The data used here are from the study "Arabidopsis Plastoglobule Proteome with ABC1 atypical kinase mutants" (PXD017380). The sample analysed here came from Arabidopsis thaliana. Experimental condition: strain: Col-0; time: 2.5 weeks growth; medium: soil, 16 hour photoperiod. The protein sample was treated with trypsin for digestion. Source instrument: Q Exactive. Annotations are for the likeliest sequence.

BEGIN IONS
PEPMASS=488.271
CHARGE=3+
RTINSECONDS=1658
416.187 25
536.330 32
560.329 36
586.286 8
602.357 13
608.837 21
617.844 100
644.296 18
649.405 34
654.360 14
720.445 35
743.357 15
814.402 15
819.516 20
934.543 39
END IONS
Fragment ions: [(536.330, "y_4"), (649.405, "y_5"), (720.445, "y_6"), (819.516, "y_7"), (934.543, "y_8"), (560.329, "y_10^2"), (617.844, "y_11^2"), (644.296, "b_6"), (743.357, "b_7"), (814.402, "b_8"), (608.837, "y_11-H2O^2")]
Matches: {"DIDGKDVALNKFK": "near certain, 99%"}
PTMs: none
Theoretical neutral mass: 1461.7827 Da
Backbone bonds with an ion: 7 of 12
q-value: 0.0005